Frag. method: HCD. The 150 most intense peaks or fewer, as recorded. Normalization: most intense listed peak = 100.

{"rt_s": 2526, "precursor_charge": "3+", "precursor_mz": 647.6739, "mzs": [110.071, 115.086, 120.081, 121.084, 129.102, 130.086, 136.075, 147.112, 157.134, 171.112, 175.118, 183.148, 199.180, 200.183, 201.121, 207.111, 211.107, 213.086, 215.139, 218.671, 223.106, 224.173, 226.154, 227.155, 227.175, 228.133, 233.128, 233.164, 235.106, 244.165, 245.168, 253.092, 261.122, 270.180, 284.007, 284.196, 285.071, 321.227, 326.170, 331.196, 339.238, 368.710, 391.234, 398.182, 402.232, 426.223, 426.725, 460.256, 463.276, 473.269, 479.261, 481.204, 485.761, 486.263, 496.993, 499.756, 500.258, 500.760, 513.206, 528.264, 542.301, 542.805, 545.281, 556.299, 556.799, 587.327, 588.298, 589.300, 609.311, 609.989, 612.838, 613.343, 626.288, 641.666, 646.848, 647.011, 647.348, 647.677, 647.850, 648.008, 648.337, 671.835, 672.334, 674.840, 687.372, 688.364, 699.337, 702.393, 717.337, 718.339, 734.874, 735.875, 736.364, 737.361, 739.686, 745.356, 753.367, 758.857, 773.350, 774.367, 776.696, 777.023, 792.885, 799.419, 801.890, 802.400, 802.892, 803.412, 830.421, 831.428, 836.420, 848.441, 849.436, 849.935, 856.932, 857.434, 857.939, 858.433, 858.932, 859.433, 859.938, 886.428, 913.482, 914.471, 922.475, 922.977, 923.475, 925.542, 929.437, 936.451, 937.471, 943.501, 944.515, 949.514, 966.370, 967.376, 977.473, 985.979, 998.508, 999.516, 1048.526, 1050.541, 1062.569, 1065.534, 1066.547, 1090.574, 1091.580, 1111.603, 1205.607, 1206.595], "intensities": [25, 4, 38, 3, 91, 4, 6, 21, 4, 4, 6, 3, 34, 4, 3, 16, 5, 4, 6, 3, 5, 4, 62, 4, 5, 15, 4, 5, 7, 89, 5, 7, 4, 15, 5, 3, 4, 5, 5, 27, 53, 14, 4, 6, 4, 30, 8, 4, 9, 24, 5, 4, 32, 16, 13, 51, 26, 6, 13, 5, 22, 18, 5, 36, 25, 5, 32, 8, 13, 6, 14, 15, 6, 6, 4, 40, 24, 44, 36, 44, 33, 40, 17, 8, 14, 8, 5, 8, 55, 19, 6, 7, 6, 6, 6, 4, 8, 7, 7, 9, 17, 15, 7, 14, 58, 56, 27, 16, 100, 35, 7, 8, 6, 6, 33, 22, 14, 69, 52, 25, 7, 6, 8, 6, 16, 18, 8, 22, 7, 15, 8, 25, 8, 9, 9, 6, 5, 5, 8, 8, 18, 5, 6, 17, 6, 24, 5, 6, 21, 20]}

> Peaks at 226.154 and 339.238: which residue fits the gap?
gap=113.084; residue=leucine or isoleucine (L/I); residue mass=113.084

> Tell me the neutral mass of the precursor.
Subtract 1.00728 from the m/z and multiply the result by 3: 1940.000 Da.

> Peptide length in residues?
The peptide is 17 residues long.

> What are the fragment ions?
147.112 y(1) +K, 244.165 y(2) +P, 331.196 y(3) +S, 402.232 y(4) +A, 473.269 y(5) +A, 588.298 y(6) +D, 717.337 y(7) +E, 830.421 y(8) +L, 943.501 y(9) +I, 1090.574 y(10) +F, 1205.607 y(11) +D, 671.835 y(12) 2+ +H, 753.367 y(13) 2+ +Y, 801.890 y(14) 2+ +P, 858.433 y(15) 2+ +L, 922.475 y(16) 2+ +K, 226.154 b(2) +PK, 339.238 b(3) +L, 368.710 b(6) 2+ +PYH, 426.223 b(7) 2+ +D, 998.508 b(8) +F, 499.756 b(8) 2+, 1111.603 b(9) +I, 556.299 b(9) 2+, 612.838 b(10) 2+ +L, 734.874 b(12) 2+ +ED, 129.102 y(1)-H2O, 130.086 y(1)-NH3, 228.133 y(5)-H2O 2+, 699.337 y(7)-H2O, 792.885 y(14)-H2O 2+, 913.482 y(16)-H2O 2+, 321.227 b(3)-H2O, 641.666 p-H2O 3+, 647.677 p 3+, 199.180 internal-IL-CO, 227.175 internal-IL, 233.128 internal-PY-CO, 253.092 internal-HD, 261.122 internal-PY, 398.182 internal-PYH, 513.206 internal-PYHD, 110.071 immonium H, 120.081 immonium F, 136.075 immonium Y, 121.084 immonium F 13C, 200.183 internal-IL-CO 13C, 227.155 b(2) 13C, 245.168 y(2) 13C, 426.725 b(7) 2+ 13C, 500.258 b(8) 2+ 13C, 500.760 b(8) 2+ 13C2, 556.799 b(9) 2+ 13C, 589.300 y(6) 13C, 613.343 b(10) 2+ 13C, 648.008 p 3+ 13C, 648.337 p 3+ 13C2, 672.334 y(12) 2+ 13C, 718.339 y(7) 13C, 831.428 y(8) 13C, 858.932 y(15) 2+ 13C, 859.433 y(15) 2+ 13C2, 859.938 y(15) 2+ 13C3, 922.977 y(16) 2+ 13C, 923.475 y(16) 2+ 13C2, 999.516 b(8) 13C, 1091.580 y(10) 13C

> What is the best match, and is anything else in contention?
PKLPYHDFILEDAASPK
Estimated confidence: very strong, 99%